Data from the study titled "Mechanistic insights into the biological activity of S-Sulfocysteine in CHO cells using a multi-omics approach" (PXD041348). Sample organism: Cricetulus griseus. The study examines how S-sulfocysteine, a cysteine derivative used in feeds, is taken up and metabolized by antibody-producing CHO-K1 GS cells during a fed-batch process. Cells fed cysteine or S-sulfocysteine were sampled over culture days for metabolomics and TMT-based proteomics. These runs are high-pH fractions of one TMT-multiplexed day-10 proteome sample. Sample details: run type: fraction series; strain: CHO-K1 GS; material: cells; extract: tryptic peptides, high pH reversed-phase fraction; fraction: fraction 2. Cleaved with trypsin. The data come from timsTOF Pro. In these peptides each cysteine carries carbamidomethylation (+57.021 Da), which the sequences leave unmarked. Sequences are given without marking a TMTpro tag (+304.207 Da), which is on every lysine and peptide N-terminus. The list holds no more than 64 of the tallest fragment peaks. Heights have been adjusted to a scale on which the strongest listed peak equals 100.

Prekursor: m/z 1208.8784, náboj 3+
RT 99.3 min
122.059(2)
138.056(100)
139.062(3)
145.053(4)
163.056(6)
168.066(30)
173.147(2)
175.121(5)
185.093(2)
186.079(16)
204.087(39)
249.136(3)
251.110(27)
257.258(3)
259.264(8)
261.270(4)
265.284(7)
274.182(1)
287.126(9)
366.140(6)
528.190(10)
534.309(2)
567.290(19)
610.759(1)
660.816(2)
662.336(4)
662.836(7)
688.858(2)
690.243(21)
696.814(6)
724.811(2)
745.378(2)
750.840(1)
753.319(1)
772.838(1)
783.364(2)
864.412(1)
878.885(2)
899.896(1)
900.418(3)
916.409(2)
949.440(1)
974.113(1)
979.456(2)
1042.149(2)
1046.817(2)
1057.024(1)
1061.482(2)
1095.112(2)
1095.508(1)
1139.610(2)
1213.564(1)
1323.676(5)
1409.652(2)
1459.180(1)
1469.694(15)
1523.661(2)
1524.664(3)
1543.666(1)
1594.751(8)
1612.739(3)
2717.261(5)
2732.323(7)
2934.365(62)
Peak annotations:
138.056,HexNAc fragment
168.066,HexNAc-2H2O
175.121,y1
185.093,PS internal
186.079,HexNAc-H2O
204.087,HexNAc
274.182,y2
366.140,HexHexNAc
528.190,Hex2HexNAc
534.309,y4
662.336,y11 2+
688.858,y12-H2O 2+
1046.817,Y2 3+
1323.676,y11
1409.652,b10
2732.323,Y0
Putative peptide: M(ox)DPPCTN(HexNAc2Hex3)TTAPSTYLNNPYVR
How sure: probable, 90%
Not ruled out: none found
Molecular formula: C145[13C]7H239N31[15N]2O64S2
Calculated monoisotopic mass: 3623.6079 Da
Precursor mass error: +1.5 ppm
Explained intensity: 47%
Measured neutral mass: 3623.613 Da